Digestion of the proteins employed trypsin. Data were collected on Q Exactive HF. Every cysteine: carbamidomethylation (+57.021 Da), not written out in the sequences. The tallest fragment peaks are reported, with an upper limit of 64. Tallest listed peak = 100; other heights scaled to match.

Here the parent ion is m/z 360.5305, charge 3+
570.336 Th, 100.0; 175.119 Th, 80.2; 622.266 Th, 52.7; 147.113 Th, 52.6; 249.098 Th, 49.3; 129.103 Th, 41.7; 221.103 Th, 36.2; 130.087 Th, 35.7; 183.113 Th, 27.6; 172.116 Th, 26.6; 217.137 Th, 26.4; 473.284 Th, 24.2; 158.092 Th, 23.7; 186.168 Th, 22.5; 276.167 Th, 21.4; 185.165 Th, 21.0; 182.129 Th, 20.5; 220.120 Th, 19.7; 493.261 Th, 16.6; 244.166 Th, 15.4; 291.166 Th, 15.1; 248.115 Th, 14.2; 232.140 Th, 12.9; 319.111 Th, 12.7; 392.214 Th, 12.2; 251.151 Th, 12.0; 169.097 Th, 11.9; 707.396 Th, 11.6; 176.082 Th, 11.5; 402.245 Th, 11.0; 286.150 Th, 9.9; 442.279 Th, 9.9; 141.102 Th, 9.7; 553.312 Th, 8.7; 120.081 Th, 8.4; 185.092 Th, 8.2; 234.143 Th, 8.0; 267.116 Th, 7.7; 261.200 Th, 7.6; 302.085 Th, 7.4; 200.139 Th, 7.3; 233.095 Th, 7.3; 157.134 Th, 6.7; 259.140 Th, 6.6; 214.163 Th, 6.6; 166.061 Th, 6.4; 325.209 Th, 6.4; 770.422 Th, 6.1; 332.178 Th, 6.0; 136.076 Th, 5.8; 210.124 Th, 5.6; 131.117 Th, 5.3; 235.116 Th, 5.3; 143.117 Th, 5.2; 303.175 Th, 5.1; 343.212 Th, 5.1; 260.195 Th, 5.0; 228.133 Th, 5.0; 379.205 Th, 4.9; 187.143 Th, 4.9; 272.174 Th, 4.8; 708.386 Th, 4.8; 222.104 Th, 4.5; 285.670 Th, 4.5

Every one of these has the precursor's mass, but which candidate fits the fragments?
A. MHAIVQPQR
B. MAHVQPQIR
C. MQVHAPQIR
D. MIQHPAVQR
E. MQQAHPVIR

D - MIQHPAVQR. b and y ions matched to peaks: 2 for A, 1 for B, 1 for C, 7 for D and 1 for E.

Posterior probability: 99%
Peaks accounted for:
158.092 y1-17
175.119 y1
217.137 a2
285.670 y5^2
286.150 y2-17
303.175 y2
402.245 y3
473.284 y4
553.312 y5-17
570.336 y5
707.396 y6